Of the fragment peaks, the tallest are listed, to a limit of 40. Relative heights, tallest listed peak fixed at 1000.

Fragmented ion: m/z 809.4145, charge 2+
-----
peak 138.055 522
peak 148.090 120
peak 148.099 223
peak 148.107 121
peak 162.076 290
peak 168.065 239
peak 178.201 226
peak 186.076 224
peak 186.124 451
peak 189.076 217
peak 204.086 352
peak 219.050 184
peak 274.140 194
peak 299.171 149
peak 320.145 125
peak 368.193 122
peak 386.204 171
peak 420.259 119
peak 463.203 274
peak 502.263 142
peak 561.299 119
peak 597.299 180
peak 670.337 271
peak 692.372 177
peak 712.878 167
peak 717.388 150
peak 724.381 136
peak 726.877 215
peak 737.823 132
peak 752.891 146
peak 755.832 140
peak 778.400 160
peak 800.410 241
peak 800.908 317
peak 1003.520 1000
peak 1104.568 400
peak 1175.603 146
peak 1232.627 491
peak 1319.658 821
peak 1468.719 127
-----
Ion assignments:
m/z 186.124: int GK
m/z 299.171: b3
m/z 368.193: b4-H2O
m/z 386.204: b4
m/z 502.263: y8(2+)
m/z 597.299: b7-H2O
m/z 670.337: b13(2+)
m/z 692.372: y5
m/z 724.381: y13(2+)
m/z 726.877: b14(2+)
m/z 752.891: y14(2+)
m/z 800.410: precursor-H2O(2+)
m/z 800.908: precursor-NH3(2+)
m/z 1003.520: y8
m/z 1104.568: y9
m/z 1175.603: y10
m/z 1232.627: y11
m/z 1319.658: y12
Top candidate: [Acetyl]-AGKSGATPVDREQIF (99%)
PTMs: acetylation on the N-terminus; Calculated mass: 1616.8158 Da; Precursor error: -0.9 ppm; Matched intensity: 56%; Source protein: Mitochondrial import inner membrane translocase subunit (LOC112289214, A9RTV9); Location: 2-16; Taxon: Physcomitrium patens; Neutral mass: 1616.814 Da; Order taken from the database: P8-D10, R11-Q13

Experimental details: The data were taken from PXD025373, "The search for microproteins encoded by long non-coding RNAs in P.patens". Organism of origin: Physcomitrium patens. Conditions of this sample: material: gametophore; extract: endogenous peptides. Measurement was carried out with no protease digestion. Fragmentation by HCD; spectra measured on Q Exactive HF.